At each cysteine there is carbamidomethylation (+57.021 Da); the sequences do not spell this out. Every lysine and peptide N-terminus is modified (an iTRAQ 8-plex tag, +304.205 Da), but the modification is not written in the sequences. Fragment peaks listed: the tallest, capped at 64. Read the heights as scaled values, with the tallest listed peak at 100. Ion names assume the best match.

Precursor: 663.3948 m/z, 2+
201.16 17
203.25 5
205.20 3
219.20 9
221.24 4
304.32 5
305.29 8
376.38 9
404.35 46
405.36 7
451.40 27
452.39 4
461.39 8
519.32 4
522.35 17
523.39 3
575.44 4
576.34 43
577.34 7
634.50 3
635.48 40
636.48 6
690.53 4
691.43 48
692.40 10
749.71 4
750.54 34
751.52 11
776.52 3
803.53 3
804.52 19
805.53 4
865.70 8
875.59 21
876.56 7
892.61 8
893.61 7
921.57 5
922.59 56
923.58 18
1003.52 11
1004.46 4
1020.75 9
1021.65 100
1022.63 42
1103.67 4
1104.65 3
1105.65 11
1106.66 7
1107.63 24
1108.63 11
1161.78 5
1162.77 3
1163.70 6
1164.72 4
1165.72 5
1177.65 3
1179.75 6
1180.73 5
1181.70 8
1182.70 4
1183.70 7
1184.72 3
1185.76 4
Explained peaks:
376.38	a(1)+
404.35	b(1)+
405.36	b(1)+ isotope
451.40	y(1)+
452.39	y(1)+ isotope
461.39	b(2)+
522.35	y(2)+
523.39	y(2)+ isotope
576.34	b(3)+
577.34	b(3)+ isotope
635.48	y(3)+
636.48	y(3)+ isotope
691.43	b(4)+
692.40	b(4)+ isotope
750.54	y(4)+
751.52	y(4)+ isotope
776.52	a(5)+
804.52	b(5)+
805.53	b(5)+ isotope
865.70	y(5)+
875.59	b(6)+
876.56	b(6)+ isotope
922.59	y(6)+
923.58	y(6)+ isotope
Sequence: VGDDIAK, probability 99%
PTMs: only the fixed ones; Molecular formula: C44[13C]14H100N14[15N]2O18; Theoretical neutral mass: 1324.7812 Da; Precursor mass error: -4.6 ppm; Share of listed intensity explained: 55%; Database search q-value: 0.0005; Observed mass: 1324.775 Da; Residues the ladder does not order: none

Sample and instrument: The sample originates from Rattus rattus. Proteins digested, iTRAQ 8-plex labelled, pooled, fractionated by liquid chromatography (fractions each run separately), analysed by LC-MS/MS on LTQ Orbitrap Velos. Peptides were produced with trypsin as the protease. Mass spectrometer LTQ Orbitrap Velos, fragmentation CID. MS2 resolution: low (0.5 m/z tolerance).